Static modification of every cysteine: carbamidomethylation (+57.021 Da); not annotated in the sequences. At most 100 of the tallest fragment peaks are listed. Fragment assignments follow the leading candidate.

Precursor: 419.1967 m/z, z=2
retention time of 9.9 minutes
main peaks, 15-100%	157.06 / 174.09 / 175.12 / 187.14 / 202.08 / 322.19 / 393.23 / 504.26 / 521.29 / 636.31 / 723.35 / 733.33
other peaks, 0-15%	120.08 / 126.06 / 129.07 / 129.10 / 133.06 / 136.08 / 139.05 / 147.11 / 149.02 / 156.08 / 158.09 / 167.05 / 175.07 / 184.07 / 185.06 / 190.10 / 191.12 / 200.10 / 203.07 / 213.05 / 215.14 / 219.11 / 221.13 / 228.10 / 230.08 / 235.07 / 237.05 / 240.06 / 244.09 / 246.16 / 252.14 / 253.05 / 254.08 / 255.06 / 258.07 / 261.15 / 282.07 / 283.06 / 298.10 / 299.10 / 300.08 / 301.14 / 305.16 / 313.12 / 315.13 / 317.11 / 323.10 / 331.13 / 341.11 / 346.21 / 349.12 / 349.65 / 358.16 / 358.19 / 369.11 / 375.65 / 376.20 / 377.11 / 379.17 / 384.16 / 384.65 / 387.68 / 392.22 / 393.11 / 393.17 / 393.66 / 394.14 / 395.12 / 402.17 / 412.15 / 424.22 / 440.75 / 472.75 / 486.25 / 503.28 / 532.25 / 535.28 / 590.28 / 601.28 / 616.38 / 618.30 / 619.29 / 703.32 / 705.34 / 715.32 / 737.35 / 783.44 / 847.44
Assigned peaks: 175.12 y1 | 322.19 y2 | 393.23 y3 | 521.29 y4 | 261.15 y4 2+ | 636.31 y5 | 723.35 y6 | 202.08 b2 | 317.11 b3 | 158.09 y1-NH3 | 305.16 y2-NH3 | 376.20 y3-NH3 | 503.28 y4-H2O | 504.26 y4-NH3 | 618.30 y5-H2O | 619.29 y5-NH3 | 705.34 y6-H2O | 184.07 b2-H2O | 185.06 b2-NH3 | 299.10 b3-H2O | 300.08 b3-NH3 | 174.09 a2 | 175.07 int SD-CO | 191.12 int AF-CO | 200.10 int QA | 203.07 int SD | 219.11 int AF | 244.09 int DQ | 313.12 int SDQ-H2O | 315.13 int DQA | 331.13 int SDQ | 402.17 int SDQA | 120.08 imm F
First choice: NSDQAFR
Confidence: secure
Competing matches: none
Mods: none
Elemental formula: C34H52N12O13
Calculated monoisotopic mass: 836.3777 Da
Share of listed intensity explained: 61%
Backbone bonds with an ion: 6 of 6
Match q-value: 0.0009
Observed mass: 836.379 Da
Residues whose order the peaks leave open: none

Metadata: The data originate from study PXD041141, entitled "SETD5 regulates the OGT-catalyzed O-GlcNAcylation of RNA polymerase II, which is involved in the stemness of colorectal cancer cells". The sample originates from Homo sapiens. Recorded for this sample: material: cells; genotype: overexpression of Flag-tagged SETD5 and OGT; treatment: Thiamet-G (OGA inhibitor); extract: anti-FLAG immunoprecipitation, SETD5 gel band in-gel tryptic digest. The digest was prepared with trypsin. Spectra from Orbitrap Fusion Lumos, fragmentation method HCD.